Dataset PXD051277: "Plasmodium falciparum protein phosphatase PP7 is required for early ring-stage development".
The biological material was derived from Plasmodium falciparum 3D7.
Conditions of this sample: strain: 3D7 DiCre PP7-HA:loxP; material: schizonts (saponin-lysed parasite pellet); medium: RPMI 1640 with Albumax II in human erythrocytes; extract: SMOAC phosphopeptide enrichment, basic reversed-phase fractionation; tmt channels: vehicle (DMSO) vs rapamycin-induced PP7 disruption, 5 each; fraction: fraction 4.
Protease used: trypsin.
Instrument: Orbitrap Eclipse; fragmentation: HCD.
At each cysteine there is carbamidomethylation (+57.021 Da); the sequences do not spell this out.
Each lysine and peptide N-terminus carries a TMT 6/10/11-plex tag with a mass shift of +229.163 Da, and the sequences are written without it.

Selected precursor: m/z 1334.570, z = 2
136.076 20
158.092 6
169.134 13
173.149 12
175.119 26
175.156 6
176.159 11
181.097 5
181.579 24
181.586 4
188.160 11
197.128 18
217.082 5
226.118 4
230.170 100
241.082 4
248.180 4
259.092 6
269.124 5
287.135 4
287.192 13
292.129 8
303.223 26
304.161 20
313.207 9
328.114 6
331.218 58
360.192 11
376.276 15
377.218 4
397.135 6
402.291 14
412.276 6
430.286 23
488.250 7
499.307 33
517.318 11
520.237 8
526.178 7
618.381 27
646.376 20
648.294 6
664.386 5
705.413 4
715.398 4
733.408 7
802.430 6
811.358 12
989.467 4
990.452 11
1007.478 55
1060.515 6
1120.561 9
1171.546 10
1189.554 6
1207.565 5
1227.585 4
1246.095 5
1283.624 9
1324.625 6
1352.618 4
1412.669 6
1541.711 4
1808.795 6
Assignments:
- imm. Y, 136.076
- y1-NH3, 158.092
- internal-PV-CO, 169.134
- y1, 175.119
- internal-PV, 197.128
- internal-SE, 217.082
- whole tag, 230.170
- internal-EE-H2O, 241.082
- internal-EE, 259.092
- y2-NH3, 287.135
- internal-YQ, 292.129
- a1, 303.223
- y2, 304.161
- b1, 331.218
- internal-PVY, 360.192
- a2, 402.291
- b2-H2O, 412.276
- b2, 430.286
- internal-PVYQ, 488.250
- b3-H2O, 499.307
- b3, 517.318
- y4, 520.237
- b4-H2O, 646.376
- y5, 648.294
- b4, 664.386
- b5-H3PO4, 733.408
- y6, 811.358
- y8-H2O, 989.467
- y8-NH3, 990.452
- y8, 1007.478
- y9, 1120.561
- y10, 1283.624
- y11, 1412.669
- y12, 1541.711
Putative peptide: TVSFS[+79.9663]S[+79.9663]EEEYIPVYQSEER
ID confidence: good
Modifications: phosphorylation on S5 and phosphorylation on S6
Elemental formula: C108[13C]4H169N24[15N]O46P2
Calculated monoisotopic mass: 2667.1233 Da
Intensity explained: 71%
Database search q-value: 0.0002
Protein's organism: Plasmodium falciparum
Residues whose order the peaks leave open: S5-E7, P12-V13, S16-E17